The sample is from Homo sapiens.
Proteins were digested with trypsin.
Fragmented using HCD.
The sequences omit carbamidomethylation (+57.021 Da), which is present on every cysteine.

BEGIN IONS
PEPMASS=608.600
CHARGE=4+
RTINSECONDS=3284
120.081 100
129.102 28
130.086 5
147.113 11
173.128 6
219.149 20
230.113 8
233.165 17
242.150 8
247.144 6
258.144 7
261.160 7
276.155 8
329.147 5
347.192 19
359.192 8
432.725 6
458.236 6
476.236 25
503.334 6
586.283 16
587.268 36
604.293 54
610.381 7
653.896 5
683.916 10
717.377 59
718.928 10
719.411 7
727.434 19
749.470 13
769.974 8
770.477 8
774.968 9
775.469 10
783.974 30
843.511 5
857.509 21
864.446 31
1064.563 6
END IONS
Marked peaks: y1 +K 147.113 | y2 +E 276.155 | y3 +A 347.192 | y4 +E 476.236 | y5 +Q 604.293 | y6 +I 717.377 | y6^2 359.192 | y7 +F 864.446 | y7^2 432.725 | y9 +SL 1064.563 | b2 +FV 247.144 | b4 +KK 503.334 | b6 +FV 749.470 | b10^2 610.381 | b11^2 +F 683.916 | b12^2 +S 727.434 | b13^2 +L 783.974 | b14^2 +F 857.509 | y1-H2O 129.102 | y1-NH3 130.086 | y2-H2O 258.144 | y5-H2O 586.283 | y5-NH3 587.268 | b13-H2O^2 774.968 | a2 219.149 | internal-TQ 230.113 | internal-LF-CO 233.165 | internal-QL 242.150 | internal-LF 261.160 | internal-QEA 329.147 | imm. F 120.081 | b13-H2O^2 M+1 775.469
First choice: FVKKFVKTQLFSLFIQEAEK via the M+1 peak (confidence 90%)
Modified residues: none
Chemical formula: C118H184N26O29
Theoretical neutral mass: 2429.3723 Da
Bonds covered: 13 of 19
Protein: DENN domain-containing protein 2D (DENND2D, Q9H6A0)
Neutral mass: 2430.371 Da (M+1 peak)